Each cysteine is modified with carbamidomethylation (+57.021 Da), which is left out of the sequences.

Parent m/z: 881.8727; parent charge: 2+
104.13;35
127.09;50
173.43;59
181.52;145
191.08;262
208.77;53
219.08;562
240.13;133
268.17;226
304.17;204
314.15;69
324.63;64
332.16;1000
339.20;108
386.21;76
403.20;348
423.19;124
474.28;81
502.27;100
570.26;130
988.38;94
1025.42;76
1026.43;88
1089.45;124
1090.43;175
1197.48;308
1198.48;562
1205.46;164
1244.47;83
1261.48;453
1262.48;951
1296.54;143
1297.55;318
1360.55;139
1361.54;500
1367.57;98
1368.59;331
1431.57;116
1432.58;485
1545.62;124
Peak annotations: [(423.19, "y3+ +M[Oxidation]EK"), (570.26, "y4+ +F"), (988.38, "y7+ +ECE"), (1261.48, "y10+ +GDT"), (1360.55, "y11+ +V"), (1431.57, "y12+ +A"), (219.08, "b2+ +M[Oxidation]A"), (332.16, "b3+ +L"), (403.20, "b4+ +A"), (502.27, "b5+ +V"), (1025.42, "y8-CH4SO+"), (1197.48, "y10-CH4SO+"), (1296.54, "y11-CH4SO+"), (268.17, "b3-CH4SO+"), (314.15, "b3-H2O+"), (339.20, "b4-CH4SO+"), (191.08, "a2+"), (304.17, "a3+"), (474.28, "a5+"), (1026.43, "y8-CH4SO+ 13C")]
Candidates, best first: {"M[Oxidation]ALAVGDTECEFM[Oxidation]EK": "99%"}
Theoretical neutral mass: 1761.7260 Da | Mass error: +2.8 ppm | Share of listed intensity explained: 51% | Bonds covered: 7 of 14 | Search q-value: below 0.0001 | Source protein: FAD Malate-dehydrogenase (MDH-FAD) (TGME49_288500, S8GHC9) | Species: Toxoplasma gondii | Stretches of unproven order: M1-A2, G6-T8, E9-E11, M13-K15

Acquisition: Source species: Toxoplasma gondii ME49. Experimental condition: strain: ME49; extract: in-gel tryptic digest. The protease used was trypsin. The mass spectrometer used for acquisition was Orbitrap Eclipse.